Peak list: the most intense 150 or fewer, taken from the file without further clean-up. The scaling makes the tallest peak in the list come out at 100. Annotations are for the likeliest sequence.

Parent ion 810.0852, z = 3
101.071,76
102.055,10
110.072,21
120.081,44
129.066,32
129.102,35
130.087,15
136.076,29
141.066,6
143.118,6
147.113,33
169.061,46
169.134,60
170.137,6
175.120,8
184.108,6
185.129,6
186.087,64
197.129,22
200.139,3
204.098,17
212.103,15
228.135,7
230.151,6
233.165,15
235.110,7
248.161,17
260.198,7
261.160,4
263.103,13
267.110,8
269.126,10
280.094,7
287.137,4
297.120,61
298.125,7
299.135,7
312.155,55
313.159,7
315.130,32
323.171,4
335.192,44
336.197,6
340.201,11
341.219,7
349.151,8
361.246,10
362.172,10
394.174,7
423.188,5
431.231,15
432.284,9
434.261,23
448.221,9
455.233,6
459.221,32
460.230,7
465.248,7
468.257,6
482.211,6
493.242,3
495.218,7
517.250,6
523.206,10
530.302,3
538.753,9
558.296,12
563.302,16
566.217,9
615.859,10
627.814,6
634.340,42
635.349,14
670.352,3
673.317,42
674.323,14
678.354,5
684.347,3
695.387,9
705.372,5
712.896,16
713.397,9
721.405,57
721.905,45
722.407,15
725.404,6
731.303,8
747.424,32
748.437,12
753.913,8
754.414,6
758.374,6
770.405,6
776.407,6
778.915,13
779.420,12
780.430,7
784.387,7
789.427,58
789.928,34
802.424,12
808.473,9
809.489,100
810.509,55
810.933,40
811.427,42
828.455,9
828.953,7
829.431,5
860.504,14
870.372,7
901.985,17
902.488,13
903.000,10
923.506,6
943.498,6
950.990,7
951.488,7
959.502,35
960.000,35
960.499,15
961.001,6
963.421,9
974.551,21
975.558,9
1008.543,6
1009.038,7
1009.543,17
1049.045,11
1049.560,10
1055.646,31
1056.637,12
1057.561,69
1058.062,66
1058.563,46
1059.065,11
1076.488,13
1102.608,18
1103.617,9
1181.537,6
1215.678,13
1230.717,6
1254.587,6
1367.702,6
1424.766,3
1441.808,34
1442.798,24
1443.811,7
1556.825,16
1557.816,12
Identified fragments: y1 +K 147.113, y2 +T 248.161, y3 +S 335.192, y4 +V 434.261, y5 +E 563.302, y6 +A 634.340, y7 +I 747.424, y8 +L 860.504, y9 +N 974.551, y10 +Q 1102.608, y11 +K 1230.717, y11++ 615.859, y13 +PN 1441.808, y13++ 721.405, y14 +D 1556.825, y14++ 778.915, y15++ +V 828.455, y16++ +F 901.985, y17++ +D 959.502, y19++ +PV 1057.561, y19+++ 705.372, b3 +EGQ 315.130, y1-H2O 129.102, y1-NH3 130.087, y2-H2O 230.151, y13-NH3 1424.766, y13-NH3++ 712.896, y14-NH3++ 770.405, y17-NH3++ 950.990, y19-NH3++ 1049.045, b2-H2O 169.061, b3-H2O 297.120, b4-H2O 394.174, b5-H2O 493.242, a1 102.055, a3 287.137, int. PV-CO 169.134, int. PN-CO 184.108, int. IA 185.129, int. GQ 186.087, int. PV 197.129, int. NL-CO 200.139, int. PN 212.103, int. NL 228.135, int. DF 263.103, int. PVD 312.155, int. NLI 341.219, int. VDF 362.172, int. PVDF 459.221, int. PNKQ 468.257, int. PVDFV 558.296, int. PVDFVD 673.317, int. PNKQNL 695.387, immonium Q 101.071, immonium F 120.081, int. PV-CO 13C 170.137, b3-H2O 13C 298.125, int. PVD 13C 313.159, y3 13C 336.197, y6 13C 635.349, int. PVDFVD 13C 674.323, y13-NH3++ 13C 713.397, y13++ 13C 721.905, y13++ 13C2 722.407, y14++ 13C 779.420, y15++ 13C 828.953, y16++ 13C 902.488, y17-NH3++ 13C 951.488, y17++ 13C 960.000, y17++ 13C2 960.499, y17++ 13C3 961.001, y9 13C 975.558, y19++ 13C 1058.062, y19++ 13C2 1058.563, y19++ 13C3 1059.065, y10 13C 1103.617, y14 13C 1557.816
Call: EGQPVDFVDPNKQNLIAEVSTK, probability 99%
PTMs: none | Formula: C106H170N28O37 | Theoretical neutral mass: 2427.2282 Da | Error: +2.3 ppm | Intensity explained: 63% | Observed mass: 2427.234 Da | Residues whose order the peaks leave open: E1-Q3, P4-V5, P10-N11

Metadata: The sample under study is from Homo sapiens. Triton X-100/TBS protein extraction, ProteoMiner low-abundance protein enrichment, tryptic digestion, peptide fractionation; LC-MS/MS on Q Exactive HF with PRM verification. Sample conditions: material: liver tissue; method: LC-MS/MS, Q Exactive HF. Fragmentation technique: HCD.